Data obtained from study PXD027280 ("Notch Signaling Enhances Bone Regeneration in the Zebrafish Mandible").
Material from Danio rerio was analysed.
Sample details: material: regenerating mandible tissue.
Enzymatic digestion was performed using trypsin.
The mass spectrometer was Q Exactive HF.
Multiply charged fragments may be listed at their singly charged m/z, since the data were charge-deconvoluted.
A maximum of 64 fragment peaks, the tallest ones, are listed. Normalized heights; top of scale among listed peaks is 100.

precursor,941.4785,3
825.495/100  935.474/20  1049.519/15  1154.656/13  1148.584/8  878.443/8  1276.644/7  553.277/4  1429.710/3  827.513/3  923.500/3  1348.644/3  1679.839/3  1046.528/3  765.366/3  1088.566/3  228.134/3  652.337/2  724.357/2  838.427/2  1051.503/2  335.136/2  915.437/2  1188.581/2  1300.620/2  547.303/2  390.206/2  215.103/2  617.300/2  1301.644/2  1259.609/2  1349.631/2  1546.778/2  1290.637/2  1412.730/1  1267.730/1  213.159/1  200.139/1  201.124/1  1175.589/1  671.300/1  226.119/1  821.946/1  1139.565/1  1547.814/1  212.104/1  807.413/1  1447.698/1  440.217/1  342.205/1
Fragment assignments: {"390.206": "y3", "553.277": "y4", "652.337": "y5", "838.427": "y6", "935.474": "y7", "1049.519": "y8", "1148.584": "y9", "1276.644": "y10", "226.119": "b2", "765.366": "b7", "878.443": "b8", "1088.566": "b10", "1175.589": "b11", "1447.698": "b14", "724.357": "b14^2", "1546.778": "b15", "1259.609": "y10-NH3", "1290.637": "y23-NH3^2", "1429.710": "b14-H2O"}
Potential peptides:
  [Carbamidomethyl]-APSDLSHLPISNTGVQVNPWVYSQR [50%]
  APSDLSH[Carbamidomethyl]LPISNTGVQVNPWVYSQR [15%]
  APSD[Carbamidomethyl]LSHLPISNTGVQVNPWVYSQR [5%]
  none of these [30%]
Precursor neutral mass: 2821.414 Da